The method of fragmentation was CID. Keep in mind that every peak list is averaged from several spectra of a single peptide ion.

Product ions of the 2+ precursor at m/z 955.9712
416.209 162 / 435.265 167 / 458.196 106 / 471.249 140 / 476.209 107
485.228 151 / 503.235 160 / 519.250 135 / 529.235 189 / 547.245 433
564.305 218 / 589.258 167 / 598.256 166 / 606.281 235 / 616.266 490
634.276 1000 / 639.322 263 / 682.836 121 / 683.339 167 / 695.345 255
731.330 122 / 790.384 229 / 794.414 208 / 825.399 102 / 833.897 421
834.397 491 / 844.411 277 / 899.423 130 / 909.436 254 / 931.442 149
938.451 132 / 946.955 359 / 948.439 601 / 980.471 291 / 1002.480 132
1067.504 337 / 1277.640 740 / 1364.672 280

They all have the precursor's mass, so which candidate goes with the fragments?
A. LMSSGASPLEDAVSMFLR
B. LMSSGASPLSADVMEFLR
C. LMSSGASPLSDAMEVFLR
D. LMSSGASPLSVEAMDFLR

The answer is LMSSGASPLSADVMEFLR, option B. b and y ions matched: 15 for A, 21 for B, 17 for C and 16 for D.

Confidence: 99%
Identified fragments:
| m/z | ion |
|---|---|
| 435.27 | y3 |
| 458.20 | b5-H2O |
| 476.21 | b5 |
| 519.25 | a6 |
| 529.24 | b6-H2O |
| 547.25 | b6 |
| 564.31 | y4 |
| 606.28 | a7 |
| 616.27 | b7-H2O |
| 634.28 | b7 |
| 639.32 | y11²⁺ |
| 682.84 | y12²⁺ |
| 683.34 | y12²⁺ 13C |
| 695.35 | y5 |
| 731.33 | b8 |
| 790.38 | y15²⁺ |
| 794.41 | y6 |
| 833.90 | y16²⁺ |
| 834.40 | y16²⁺ 13C |
| 844.41 | b9 |
| 899.42 | y17²⁺ |
| 909.44 | y7 |
| 931.44 | b10 |
| 946.96 | p-H2O²⁺ |
| 980.47 | y8 |
| 1002.48 | b11 |
| 1067.50 | y9 |
| 1277.64 | y11 |
| 1364.67 | y12 |